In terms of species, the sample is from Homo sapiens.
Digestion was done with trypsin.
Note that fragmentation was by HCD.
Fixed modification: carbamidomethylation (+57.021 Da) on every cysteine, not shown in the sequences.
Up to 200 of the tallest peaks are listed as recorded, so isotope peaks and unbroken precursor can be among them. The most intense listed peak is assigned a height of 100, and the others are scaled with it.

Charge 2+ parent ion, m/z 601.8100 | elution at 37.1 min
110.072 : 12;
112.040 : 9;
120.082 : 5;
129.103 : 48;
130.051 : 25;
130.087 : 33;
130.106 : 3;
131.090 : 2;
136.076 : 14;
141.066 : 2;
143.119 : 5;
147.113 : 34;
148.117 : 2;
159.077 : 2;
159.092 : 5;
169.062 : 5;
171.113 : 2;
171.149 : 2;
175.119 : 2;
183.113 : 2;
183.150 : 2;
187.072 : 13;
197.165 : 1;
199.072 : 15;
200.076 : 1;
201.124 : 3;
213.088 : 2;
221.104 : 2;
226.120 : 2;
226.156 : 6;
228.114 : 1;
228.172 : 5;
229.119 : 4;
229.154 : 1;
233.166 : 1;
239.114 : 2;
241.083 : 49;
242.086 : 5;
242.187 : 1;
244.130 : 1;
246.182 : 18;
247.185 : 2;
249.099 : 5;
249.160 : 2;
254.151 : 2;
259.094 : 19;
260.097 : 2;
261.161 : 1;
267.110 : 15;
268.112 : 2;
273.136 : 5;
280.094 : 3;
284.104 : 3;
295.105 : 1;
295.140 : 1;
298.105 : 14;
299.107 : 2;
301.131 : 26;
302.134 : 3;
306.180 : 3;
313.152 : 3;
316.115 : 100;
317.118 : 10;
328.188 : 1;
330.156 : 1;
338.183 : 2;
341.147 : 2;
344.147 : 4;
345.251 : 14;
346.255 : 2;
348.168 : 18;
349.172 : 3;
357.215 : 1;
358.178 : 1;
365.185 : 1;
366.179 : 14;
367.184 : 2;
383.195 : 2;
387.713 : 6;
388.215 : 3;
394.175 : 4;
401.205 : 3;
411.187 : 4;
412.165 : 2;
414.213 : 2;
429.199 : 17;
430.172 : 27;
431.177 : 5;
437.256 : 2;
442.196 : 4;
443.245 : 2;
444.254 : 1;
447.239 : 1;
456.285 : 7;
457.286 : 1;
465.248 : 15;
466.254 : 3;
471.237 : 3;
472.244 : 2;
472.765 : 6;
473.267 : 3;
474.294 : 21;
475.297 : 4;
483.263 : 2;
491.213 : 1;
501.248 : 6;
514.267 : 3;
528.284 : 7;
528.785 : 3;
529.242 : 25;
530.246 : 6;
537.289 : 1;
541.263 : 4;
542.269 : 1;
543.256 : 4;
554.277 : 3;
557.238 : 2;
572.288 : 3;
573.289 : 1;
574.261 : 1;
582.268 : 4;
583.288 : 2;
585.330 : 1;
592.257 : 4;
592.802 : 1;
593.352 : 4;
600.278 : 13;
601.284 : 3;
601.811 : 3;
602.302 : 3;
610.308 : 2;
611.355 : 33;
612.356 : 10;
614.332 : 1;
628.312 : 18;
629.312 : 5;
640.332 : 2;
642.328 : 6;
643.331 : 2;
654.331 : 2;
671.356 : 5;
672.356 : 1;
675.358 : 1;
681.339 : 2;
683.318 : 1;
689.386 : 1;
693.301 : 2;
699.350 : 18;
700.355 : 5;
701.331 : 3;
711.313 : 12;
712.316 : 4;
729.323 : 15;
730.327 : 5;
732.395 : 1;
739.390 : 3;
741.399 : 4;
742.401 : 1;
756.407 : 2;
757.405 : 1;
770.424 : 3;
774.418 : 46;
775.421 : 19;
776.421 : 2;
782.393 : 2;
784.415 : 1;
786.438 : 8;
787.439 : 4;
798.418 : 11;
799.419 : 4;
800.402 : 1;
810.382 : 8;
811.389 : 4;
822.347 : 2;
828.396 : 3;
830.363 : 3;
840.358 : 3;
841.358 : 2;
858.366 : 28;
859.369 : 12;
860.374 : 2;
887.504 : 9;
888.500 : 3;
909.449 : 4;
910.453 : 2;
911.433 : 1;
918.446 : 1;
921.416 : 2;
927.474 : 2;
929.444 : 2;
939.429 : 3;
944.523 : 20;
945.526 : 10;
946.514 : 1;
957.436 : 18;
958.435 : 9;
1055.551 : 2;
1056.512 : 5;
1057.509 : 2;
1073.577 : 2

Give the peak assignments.
147.113 y(1)+; 246.182 y(2)+; 345.251 y(3)+; 474.294 y(4)+; 611.355 y(5)+; 306.180 y(5)++; 774.418 y(6)+; 387.713 y(6)++; 887.504 y(7)+; 444.254 y(7)++; 944.523 y(8)+; 472.765 y(8)++; 537.289 y(9)++; 130.051 b(1)+; 259.094 b(2)+; 316.115 b(3)+; 429.199 b(4)+; 729.323 b(6)+; 858.366 b(7)+; 957.436 b(8)+; 1056.512 b(9)+; 129.103 y(1)-H2O+; 130.087 y(1)-NH3+; 228.172 y(2)-H2O+; 229.154 y(2)-NH3+; 456.285 y(4)-H2O+; 756.407 y(6)-H2O+; 1055.551 y(9)-H2O+; 528.284 y(9)-H2O++; 241.083 b(2)-H2O+; 298.105 b(3)-H2O+; 411.187 b(4)-H2O+; 711.313 b(6)-H2O+; 840.358 b(7)-H2O+; 939.429 b(8)-H2O+; 401.205 a(4)+; 701.331 a(6)+; 929.444 a(8)+; 592.802 precursor-H2O++; 601.811 precursor++; 143.119 GL-CO internal; 159.077 EG-CO internal; 169.062 EG-H2O internal; 171.113 GL internal; 187.072 EG internal; 201.124 EV-CO internal; 229.119 EV internal; 239.114 HE-CO internal; 249.099 HE-H2O internal; 267.110 HE internal; 273.136 YH-CO internal; 301.131 YH internal; 328.188 EVV internal; 348.168 HEV-H2O internal; 366.179 HEV internal; 412.165 YHE-H2O internal; 414.213 LYH internal; 430.172 YHE internal; 465.248 HEVV internal; 471.237 GLYH internal; 529.242 YHEV internal; 543.256 LYHE internal; 110.072 immonium H; 136.076 immonium Y; 130.106 y(1)-H2O+ M+1; 131.090 y(1)-NH3+ M+1; 148.117 y(1)+ M+1; 242.086 b(2)-H2O+ M+1; 247.185 y(2)+ M+1; 260.097 b(2)+ M+1; 268.112 HE internal M+1; 299.107 b(3)-H2O+ M+1; 302.134 YH internal M+1; 317.118 b(3)+ M+1; 346.255 y(3)+ M+1; 349.172 HEV-H2O internal M+1; 367.184 HEV internal M+1; 388.215 y(6)++ M+1; 431.177 YHE internal M+1; 457.286 y(4)-H2O+ M+1; 466.254 HEVV internal M+1; 473.267 y(8)++ M+1; 475.297 y(4)+ M+1; 528.785 y(9)-H2O++ M+1; 530.246 YHEV internal M+1; 612.356 y(5)+ M+1; 712.316 b(6)-H2O+ M+1; 730.327 b(6)+ M+1; 757.405 y(6)-H2O+ M+1; 775.421 y(6)+ M+1; 776.421 y(6)+ M+2; 841.358 b(7)-H2O+ M+1; 859.369 b(7)+ M+1; 860.374 b(7)+ M+2; 888.500 y(7)+ M+1; 945.526 y(8)+ M+1; 958.435 b(8)+ M+1; 1057.509 b(9)+ M+1

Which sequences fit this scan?
1. (ac)-SEGLYHEVVK 0.99

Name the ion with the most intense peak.
The peak at m/z 316.115 comes from b(3)+, that is, the first 3 residues (SEG), charge 1+.

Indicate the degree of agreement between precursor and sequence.
By calculation the m/z is 601.8062, which means an error of +6.3 ppm.